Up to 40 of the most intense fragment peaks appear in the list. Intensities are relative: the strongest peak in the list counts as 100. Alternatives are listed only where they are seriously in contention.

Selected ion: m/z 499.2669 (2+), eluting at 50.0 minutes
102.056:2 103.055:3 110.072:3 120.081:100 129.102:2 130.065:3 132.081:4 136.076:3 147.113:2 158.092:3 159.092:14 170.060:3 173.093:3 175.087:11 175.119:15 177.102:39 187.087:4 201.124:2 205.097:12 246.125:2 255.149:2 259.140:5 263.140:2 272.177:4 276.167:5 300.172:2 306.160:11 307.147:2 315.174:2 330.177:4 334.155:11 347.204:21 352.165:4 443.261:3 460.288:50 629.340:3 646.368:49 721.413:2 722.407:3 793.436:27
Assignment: GFFWLATR (0.99)
Modified residues: none
Backbone bonds with an ion: 6 of 7
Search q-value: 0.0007
Matched peaks:
175.12  y1 +R
276.17  y2 +T
347.20  y3 +A
460.29  y4 +L
646.37  y5 +W
793.44  y6 +F
205.10  b2 +GF
352.17  b3 +F
158.09  y1-NH3
259.14  y2-NH3
330.18  y3-NH3
443.26  y4-NH3
629.34  y5-NH3
315.17  y5-NH3++
187.09  b2-H2O
334.16  b3-H2O
177.10  a2
173.09  AT internal
272.18  WL-CO internal
300.17  WL internal
120.08  F immonium
159.09  W immonium

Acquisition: Protease: trypsin. Data were collected on Q Exactive.